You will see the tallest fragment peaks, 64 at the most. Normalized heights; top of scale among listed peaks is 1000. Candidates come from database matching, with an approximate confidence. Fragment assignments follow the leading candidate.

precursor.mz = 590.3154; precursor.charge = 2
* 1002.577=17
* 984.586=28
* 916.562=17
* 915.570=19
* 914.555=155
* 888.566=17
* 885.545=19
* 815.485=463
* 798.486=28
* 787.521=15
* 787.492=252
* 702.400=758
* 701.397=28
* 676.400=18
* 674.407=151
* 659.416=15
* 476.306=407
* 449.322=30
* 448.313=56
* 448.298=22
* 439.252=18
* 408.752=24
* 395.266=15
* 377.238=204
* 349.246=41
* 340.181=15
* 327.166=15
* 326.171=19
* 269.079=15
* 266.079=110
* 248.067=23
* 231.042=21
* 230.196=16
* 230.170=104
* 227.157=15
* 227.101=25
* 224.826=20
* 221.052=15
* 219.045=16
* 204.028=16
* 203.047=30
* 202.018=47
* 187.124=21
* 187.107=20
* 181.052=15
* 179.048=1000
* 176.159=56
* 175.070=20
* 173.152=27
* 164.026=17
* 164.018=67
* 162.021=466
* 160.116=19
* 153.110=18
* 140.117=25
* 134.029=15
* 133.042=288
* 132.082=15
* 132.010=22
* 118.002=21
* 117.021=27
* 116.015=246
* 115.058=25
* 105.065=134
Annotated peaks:
179.05 → y1
266.08 → y2
377.24 → b1
476.31 → b2
702.40 → b4
815.49 → b5
914.56 → b6
248.07 → y2-H2O
349.25 → a1
448.31 → a2
674.41 → a4
787.49 → a5
187.11 → internal VS
227.10 → internal PE
326.17 → internal VPE
439.25 → internal VPEL
133.04 → imm C(cam)
230.17 → cleaved tag
Assignment: [+229.1629]-FVPELVSC[+57.0215]
How sure: very high, 99%
Formula: C51[13C]4H87N10[15N]O15S
Calculated monoisotopic mass: 1178.6208 Da
Error: -3.9 ppm
Intensity explained: 69%
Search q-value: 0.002
Neutral mass: 1178.616 Da
Order taken from the database: P3-E4

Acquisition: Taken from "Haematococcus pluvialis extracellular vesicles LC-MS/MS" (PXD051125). The sample: organism: Haematococcus pluvialis; material: extracellular vesicles from culture medium; treatment: high light (350 µmol/m2/s) and sodium acetate (45 mM) stress; extract: exosome protein extraction kit, tryptic peptides; method: TMT labelling, HPLC fractionation, LC-MS/MS. The enzyme used for digestion was trypsin.